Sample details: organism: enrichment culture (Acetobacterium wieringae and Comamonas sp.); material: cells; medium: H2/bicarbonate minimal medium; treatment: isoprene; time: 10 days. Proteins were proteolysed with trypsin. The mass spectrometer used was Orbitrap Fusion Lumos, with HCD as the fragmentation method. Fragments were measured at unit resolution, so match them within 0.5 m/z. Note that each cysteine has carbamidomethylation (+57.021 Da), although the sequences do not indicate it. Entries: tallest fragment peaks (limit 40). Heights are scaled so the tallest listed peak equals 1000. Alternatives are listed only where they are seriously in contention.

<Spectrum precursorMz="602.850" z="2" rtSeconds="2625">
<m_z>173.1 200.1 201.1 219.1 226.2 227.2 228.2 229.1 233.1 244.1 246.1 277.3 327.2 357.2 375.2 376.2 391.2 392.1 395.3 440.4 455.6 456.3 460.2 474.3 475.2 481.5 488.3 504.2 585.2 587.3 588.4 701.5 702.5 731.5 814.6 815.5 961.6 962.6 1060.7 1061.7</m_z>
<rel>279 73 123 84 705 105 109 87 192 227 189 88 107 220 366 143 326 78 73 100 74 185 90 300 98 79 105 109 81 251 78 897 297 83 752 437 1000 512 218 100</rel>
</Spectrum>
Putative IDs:
#1 [+43.0058]-TVFINIVEVK, 75%
Precursor neutral mass: 1203.685 Da
What each peak is:
226.2,b2-H2O+
228.2,y2-H2O+
244.1,b2+
246.1,y2+
357.2,y3-H2O+
375.2,y3+
391.2,b3+
392.1,b3+ 13C
456.3,y4-H2O+
474.3,y4+
475.2,y4+ 13C
481.5,y8++
504.2,b4+
587.3,y5+
588.4,y5+ 13C
701.5,y6+
702.5,y6+ 13C
731.5,b6+
814.6,y7+
815.5,y7+ 13C
961.6,y8+
962.6,y8+ 13C
1060.7,y9+
1061.7,y9+ 13C